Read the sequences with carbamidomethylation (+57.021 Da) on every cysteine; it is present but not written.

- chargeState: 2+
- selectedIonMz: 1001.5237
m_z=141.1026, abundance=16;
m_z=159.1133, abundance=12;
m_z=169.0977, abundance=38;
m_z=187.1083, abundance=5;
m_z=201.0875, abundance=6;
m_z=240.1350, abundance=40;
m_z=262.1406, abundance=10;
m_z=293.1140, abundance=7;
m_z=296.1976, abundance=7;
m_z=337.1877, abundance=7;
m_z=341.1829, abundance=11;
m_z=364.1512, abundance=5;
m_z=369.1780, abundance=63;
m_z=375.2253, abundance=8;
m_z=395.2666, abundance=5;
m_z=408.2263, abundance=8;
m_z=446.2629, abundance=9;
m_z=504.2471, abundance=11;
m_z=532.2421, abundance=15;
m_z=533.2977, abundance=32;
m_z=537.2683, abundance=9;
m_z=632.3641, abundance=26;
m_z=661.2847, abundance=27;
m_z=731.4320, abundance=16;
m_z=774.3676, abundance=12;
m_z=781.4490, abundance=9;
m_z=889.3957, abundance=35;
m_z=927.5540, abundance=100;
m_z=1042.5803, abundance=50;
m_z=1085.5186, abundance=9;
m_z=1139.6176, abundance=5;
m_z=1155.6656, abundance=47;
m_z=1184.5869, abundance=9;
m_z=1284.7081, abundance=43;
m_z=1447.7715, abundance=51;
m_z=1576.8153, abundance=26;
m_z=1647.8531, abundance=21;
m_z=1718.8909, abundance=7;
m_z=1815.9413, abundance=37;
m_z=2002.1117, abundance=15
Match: SVPAAEYELDPVVVSALDK
P(correct): 99%
Modifications: none
Theoretical neutral mass: 2001.0306 Da
Precursor error: +1.1 ppm
From protein: Citrate synthase (gltA2, A0ABY3Z882)
Location: 208-226
Protein's organism: Streptomyces rimosus
Observed mass: 2001.033 Da
Residues whose order the peaks leave open: S1-V2, P11-V12, D18-K19
Ions assigned:
- 159.11: a2
- 169.10: b2-H2O
- 187.11: b2
- 201.09: int AE
- 240.14: int PAA
- 262.14: y2
- 293.11: int EY
- 296.20: int PVV
- 337.19: b4-H2O
- 364.15: int AEY
- 369.18: int PAAE
- 375.23: y3
- 395.27: int PVVV
- 408.23: b5-H2O
- 446.26: y4
- 532.24: int PAAEY
- 533.30: y5
- 537.27: b6-H2O
- 632.36: y6
- 661.28: int PAAEYE
- 731.43: y7
- 927.55: y9
- 1042.58: y10
- 1155.67: y11
- 1284.71: y12
- 1447.77: y13
- 1576.82: y14
- 1647.85: y15
- 1718.89: y16
- 1815.94: y17

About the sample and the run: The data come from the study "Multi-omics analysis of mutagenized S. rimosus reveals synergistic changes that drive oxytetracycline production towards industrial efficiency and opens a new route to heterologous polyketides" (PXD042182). Derived from Streptomyces rimosus subsp. rimosus. Sample conditions: material: cells. The proteins had been digested by trypsin. The experiment used Q Exactive HF as its mass spectrometer. The software merged each recognised isotope cluster into one peak at charge 1.